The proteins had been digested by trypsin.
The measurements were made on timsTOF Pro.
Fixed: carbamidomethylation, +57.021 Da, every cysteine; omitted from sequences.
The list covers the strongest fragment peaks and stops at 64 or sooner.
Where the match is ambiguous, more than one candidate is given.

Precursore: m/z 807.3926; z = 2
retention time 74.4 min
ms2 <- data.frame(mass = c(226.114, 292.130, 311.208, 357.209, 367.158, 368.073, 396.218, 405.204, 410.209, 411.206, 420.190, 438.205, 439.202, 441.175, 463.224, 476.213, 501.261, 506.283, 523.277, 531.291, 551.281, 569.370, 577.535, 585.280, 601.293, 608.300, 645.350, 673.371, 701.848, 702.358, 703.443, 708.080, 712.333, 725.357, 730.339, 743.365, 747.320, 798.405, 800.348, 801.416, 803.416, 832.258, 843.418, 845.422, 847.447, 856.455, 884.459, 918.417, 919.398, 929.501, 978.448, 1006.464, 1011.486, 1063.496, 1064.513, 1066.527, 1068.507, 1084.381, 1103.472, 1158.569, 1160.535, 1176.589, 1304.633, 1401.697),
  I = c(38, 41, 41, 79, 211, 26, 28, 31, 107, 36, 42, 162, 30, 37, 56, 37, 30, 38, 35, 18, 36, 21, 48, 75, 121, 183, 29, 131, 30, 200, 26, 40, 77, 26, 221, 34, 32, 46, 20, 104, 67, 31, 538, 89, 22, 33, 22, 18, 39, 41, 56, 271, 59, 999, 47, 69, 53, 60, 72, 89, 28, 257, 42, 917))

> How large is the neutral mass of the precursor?
Neutral mass: 1612.771 Da; formula: (m/z − 1.00728) × 2.

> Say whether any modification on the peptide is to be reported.
Yes. Modification list: cyclisation to pyroglutamate on the N-terminus.

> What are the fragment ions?
601.29 -> y5, 730.34 -> y6 +E, 843.42 -> y7 +I, 1006.46 -> y8 +Y, 1063.50 -> y9 +G, 1176.59 -> y10 +I, 1304.63 -> y12 +GA, 1401.70 -> y13 +P, 367.16 -> b4, 438.21 -> b5 +A, 551.28 -> b6 +I, 608.30 -> b7 +G, 884.46 -> b9 +YI, 712.33 -> y6-H2O, 1158.57 -> y10-H2O, 743.37 -> y14-NH3^2, 292.13 -> b3-H2O, 420.19 -> b5-H2O, 856.46 -> a9

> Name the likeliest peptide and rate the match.
[Gln->pyro-Glu]-QTPGAIGYIEYGYAK - 0.99